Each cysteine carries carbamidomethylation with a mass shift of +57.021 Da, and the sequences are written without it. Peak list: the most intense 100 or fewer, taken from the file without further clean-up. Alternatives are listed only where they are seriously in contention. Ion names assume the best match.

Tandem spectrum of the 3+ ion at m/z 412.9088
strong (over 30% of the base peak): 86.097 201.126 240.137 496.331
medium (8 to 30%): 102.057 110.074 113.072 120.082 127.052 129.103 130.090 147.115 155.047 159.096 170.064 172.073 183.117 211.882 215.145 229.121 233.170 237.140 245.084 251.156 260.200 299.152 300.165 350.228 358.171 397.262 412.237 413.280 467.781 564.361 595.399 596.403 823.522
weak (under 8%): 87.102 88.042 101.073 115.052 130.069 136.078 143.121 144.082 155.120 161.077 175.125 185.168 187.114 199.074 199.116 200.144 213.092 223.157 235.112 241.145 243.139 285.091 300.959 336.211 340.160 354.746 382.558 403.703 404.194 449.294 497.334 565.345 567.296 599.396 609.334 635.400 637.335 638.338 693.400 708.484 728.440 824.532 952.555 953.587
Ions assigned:
147.115  y1 +K
260.200  y2 +I
397.262  y3 +H
496.331  y4 +V
595.399  y5 +V
708.484  y6 +L
354.746  y6^2+
823.522  y7 +D
952.555  y8 +E
172.073  b2 +GN
129.103  y1-18
130.090  y1-17
467.781  y8-18^2+
155.047  b2-17
449.294  int. LVVH
86.097  imm. L/I
88.042  imm. D
102.057  imm. E
110.074  imm. H
87.102  imm. L/I isotope
497.334  y4 isotope
596.403  y5 isotope
824.532  y7 isotope
Candidates, best first: {"GNIEDLVVHIK": "confident, 99%"}
Modified residues: none
Chemical formula: C55H93N15O17
Calculated mass: 1235.6874 Da
Intensity explained: 44%
Backbone bonds with an ion: 9 of 10
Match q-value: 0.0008
Protein: Alkyldihydroxyacetonephosphate synthase, peroxisomal (AGPS, O00116)
Position in protein: 327-337
Organism: Homo sapiens
Peptide ends: one end was not made by the enzyme

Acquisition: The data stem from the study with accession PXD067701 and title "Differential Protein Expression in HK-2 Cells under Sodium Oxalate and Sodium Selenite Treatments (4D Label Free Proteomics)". Origin (species): Homo sapiens. Sample conditions: strain: HK-2; material: cells. Digested with trypsin. Instrument used: Q Exactive. Fragmentation used: HCD.